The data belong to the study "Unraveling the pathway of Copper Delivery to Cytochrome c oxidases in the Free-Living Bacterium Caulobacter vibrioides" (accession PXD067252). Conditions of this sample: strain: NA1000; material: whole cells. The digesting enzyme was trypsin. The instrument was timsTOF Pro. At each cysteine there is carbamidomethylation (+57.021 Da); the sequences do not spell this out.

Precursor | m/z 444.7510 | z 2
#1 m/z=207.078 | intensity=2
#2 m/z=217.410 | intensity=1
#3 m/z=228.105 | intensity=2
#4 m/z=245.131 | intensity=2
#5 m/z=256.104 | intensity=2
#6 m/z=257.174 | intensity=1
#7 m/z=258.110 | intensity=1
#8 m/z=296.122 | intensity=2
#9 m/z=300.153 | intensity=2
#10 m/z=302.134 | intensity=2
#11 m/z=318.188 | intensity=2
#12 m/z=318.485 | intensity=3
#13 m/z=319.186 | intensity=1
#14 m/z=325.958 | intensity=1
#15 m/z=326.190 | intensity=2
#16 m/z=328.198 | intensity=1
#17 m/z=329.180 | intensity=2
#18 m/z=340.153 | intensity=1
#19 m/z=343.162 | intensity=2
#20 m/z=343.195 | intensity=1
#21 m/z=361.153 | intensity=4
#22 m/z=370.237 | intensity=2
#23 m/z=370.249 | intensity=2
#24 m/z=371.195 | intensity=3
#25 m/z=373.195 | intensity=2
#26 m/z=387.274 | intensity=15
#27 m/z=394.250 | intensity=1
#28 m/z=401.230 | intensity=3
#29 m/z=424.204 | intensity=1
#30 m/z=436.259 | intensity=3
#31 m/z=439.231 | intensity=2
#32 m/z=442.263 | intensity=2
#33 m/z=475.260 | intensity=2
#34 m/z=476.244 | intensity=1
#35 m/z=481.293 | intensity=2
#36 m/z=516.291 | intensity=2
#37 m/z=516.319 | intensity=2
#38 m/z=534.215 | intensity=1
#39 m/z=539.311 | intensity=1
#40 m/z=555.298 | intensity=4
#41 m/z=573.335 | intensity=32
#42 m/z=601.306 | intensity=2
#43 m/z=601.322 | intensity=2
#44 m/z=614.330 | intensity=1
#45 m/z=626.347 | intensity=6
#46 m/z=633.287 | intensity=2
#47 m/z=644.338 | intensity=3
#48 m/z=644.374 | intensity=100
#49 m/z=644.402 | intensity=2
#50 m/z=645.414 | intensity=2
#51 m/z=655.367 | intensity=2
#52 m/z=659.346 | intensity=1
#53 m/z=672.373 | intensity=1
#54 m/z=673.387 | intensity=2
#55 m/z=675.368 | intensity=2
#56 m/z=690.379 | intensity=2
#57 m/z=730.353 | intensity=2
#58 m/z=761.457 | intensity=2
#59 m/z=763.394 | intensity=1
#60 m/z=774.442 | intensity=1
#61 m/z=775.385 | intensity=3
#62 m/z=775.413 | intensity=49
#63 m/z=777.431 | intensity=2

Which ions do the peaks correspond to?
y3 387.27, y4 516.32, y5 573.34, y6 644.37, y7 775.41, b2 245.13, b4 373.20, y3-NH3 370.25, internal AGE 258.11, internal AGEL 371.20

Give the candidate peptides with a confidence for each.
IMAGELVR
Conf.: 0.99
Could also be: none found